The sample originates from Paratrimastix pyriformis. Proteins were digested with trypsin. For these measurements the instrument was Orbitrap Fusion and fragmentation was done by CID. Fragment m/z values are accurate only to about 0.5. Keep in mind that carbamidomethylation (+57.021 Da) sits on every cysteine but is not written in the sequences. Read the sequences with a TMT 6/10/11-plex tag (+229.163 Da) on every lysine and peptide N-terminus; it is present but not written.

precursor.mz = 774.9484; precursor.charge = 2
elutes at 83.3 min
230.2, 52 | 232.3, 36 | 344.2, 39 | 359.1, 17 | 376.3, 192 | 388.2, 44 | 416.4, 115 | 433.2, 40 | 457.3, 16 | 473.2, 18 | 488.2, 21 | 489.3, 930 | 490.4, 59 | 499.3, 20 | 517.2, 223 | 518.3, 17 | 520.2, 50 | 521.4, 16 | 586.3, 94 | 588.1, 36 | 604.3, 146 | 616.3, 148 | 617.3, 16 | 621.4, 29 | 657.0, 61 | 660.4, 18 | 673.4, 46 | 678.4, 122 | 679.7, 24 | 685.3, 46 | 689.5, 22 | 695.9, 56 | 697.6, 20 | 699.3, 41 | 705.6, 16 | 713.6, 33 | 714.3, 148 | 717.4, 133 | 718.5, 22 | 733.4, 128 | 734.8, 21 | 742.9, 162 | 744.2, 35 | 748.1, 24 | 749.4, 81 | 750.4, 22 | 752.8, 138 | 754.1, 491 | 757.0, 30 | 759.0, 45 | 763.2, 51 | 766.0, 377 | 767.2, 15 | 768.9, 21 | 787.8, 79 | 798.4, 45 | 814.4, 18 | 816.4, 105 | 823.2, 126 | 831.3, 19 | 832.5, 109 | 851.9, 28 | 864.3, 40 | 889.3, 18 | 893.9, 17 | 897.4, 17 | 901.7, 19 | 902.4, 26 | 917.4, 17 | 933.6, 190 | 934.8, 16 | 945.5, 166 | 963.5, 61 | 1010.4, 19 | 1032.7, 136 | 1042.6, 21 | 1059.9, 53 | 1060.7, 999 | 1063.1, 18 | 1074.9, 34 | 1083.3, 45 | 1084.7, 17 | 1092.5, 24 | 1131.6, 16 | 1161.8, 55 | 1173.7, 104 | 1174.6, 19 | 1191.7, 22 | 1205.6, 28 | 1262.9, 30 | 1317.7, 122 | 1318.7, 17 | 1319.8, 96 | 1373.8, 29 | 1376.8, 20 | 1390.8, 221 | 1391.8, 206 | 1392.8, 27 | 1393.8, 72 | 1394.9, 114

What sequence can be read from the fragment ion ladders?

Precursor at m/z 774.9484 and 2+, hence neutral mass 1547.882 Da.

y series | from C-terminus | start H2O + H+ (19.018):
y1 376.3: +357.3 = K(+229.16)
y2 489.3: +113.0 = L/I
y3 604.3: +115.0 = D
y4 733.4: +129.1 = E
y5 832.5: +99.1 = V
y6 933.6: +101.1 = T
y7 1032.7: +99.1 = V
y8 1161.8: +129.1 = E
Difference between MH+ and the last y ion: 387.1 = a gap (could be A + S, or G + T, after taking off the terminal +229.16, in either order)

Start at 1.007 (a proton) and follow the b series from the N-terminus:
b2 388.2: +387.2 = a gap (could be A + S, or G + T, after taking off the terminal +229.16, in either order)
b3 517.2: +129.0 = E
b4 616.3: +99.1 = V
b5 717.4: +101.1 = T
b6 816.4: +99.0 = V
b7 945.5: +129.1 = E
b9 1173.7: +228.2 = a gap (could be D + L/I, or E + V, or M + P, or N + N, in either order)
MH+ minus water minus the last b ion: 357.2 = K(+229.16)

Reading, N- to C-terminus: {387.2}EVTVEDLK (unresolved stretches are given as masses). L stands for leucine or isoleucine, which have the same mass.

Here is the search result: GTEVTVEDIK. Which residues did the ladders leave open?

- [TMT6plex]-GT: calculated 387.232, observed 387.2
Whole peptide: calculated 1547.881 Da, measured 1547.882.

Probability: 0.99
Fragment annotation: y1 376.3, b2 388.2, y2 489.3, y2 iso1 490.4, b3-18 499.3, b3 517.2, b3 iso1 518.3, y3-18 586.3, y3 604.3, b4 616.3, b4 iso1 617.3, b5-18 699.3, b5 717.4, b5 iso1 718.5, y4 733.4, precursor-18^2 766.0, b6-18 798.4, b6 816.4, y5 832.5, y6 933.6, b7 945.5, y7 1032.7, b8-18 1042.6, y8 1161.8, b9 1173.7, b9 iso1 1174.6